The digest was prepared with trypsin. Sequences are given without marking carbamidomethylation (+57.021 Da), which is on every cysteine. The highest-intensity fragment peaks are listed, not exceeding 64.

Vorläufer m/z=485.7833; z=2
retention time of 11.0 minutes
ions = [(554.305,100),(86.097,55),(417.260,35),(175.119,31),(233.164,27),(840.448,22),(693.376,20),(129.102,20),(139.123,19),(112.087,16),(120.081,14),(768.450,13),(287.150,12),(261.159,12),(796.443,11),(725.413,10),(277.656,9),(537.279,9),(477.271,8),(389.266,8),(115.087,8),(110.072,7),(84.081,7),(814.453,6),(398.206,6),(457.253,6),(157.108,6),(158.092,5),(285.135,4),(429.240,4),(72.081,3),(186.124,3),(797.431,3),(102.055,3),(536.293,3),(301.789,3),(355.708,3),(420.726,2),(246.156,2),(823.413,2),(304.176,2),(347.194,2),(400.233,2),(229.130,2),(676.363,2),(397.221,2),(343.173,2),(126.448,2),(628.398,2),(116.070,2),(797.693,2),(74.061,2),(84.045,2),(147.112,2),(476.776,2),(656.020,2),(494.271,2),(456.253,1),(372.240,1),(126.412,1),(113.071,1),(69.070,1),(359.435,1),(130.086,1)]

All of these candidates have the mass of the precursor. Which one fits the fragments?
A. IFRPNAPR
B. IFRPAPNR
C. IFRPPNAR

Candidate C, IFRPPNAR.

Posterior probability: 99%
Identified fragments:
86.10  imm. L/I
112.09  imm. R-NH3
120.08  imm. F
157.11  y1-H2O
158.09  y1-NH3
175.12  y1
229.13  y4++
233.16  a2
246.16  y2
261.16  b2
277.66  y5++
304.18  int. FR
343.17  y3-NH3
347.19  y6-NH3++
355.71  y6++
389.27  a3
400.23  b3-NH3
417.26  b3
420.73  y7-NH3++
429.24  y7++
457.25  y4
476.78  parent-H2O++
477.27  parent-NH3++
537.28  y5-NH3
554.31  y5
693.38  y6-NH3
725.41  b6
768.45  a7
796.44  b7
840.45  y7-NH3